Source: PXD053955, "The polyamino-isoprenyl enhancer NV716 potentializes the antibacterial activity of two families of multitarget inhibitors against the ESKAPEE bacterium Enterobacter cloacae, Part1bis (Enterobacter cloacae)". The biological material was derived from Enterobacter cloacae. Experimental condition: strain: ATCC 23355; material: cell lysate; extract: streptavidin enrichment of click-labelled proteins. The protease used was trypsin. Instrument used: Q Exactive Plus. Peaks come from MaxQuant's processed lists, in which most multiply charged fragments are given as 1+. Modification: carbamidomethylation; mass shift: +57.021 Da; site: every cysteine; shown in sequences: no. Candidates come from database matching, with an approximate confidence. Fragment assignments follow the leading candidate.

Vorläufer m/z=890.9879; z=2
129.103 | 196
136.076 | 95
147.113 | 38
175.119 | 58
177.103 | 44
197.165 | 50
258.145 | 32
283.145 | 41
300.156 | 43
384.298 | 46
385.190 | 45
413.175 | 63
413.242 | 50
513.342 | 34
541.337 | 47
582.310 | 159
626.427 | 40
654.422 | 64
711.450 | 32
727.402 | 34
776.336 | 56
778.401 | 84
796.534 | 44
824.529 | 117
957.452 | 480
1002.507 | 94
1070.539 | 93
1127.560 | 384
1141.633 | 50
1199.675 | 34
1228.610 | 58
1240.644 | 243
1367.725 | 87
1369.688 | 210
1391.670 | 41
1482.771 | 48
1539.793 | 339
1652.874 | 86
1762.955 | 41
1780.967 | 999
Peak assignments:
175.119 → y1 +R
582.310 → y4 +MLY
957.452 → y7 +PYD
1070.539 → y8 +L
1127.560 → y9 +G
1240.644 → y10 +L
1369.688 → y11 +E
1482.771 → y12 +L
1539.793 → y13 +G
1652.874 → y14 +I
541.337 → b5
654.422 → b6 +L
711.450 → b7 +G
824.529 → b8 +L
1199.675 → b11 +PYD
513.342 → a5
626.427 → a6
796.534 → a8
1780.967 → p
300.156 → internal GLE
413.242 → internal IGLE
136.076 → imm Y
Top hit: KIGLELGLPYDMLYR
Conf.: firm
Modifications: none | Formula: C83H133N19O22S | Monoisotopic mass: 1779.9593 Da | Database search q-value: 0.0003 | Measured neutral mass: 1779.961 Da | Order not fixed by the main ion series: P9-D11, M12-Y14